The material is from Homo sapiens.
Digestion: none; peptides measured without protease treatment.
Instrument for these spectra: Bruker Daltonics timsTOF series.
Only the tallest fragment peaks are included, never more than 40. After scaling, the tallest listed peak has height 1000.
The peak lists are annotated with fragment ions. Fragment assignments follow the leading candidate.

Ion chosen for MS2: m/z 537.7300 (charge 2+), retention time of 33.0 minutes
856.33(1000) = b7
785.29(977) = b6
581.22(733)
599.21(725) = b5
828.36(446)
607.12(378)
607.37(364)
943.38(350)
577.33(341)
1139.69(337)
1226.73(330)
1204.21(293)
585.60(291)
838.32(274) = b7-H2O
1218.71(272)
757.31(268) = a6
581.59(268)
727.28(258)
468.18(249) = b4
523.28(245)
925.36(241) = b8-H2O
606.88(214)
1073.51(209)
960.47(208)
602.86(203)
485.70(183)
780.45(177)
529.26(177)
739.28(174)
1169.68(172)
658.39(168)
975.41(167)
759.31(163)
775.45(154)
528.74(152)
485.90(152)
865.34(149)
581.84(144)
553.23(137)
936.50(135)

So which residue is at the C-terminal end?
Leucine or isoleucine (L/I)

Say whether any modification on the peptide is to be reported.
No, there is none to report.

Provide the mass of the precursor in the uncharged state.
The value is 1073.445 Da, the product of (m/z − 1.00728) and 2.

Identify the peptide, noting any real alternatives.
EHNSMWASL
Posterior probability: 99%

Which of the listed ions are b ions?
b4, b5, b6 and b7.

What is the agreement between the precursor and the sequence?
Theoretical m/z 537.7373; mass error -13.6 ppm.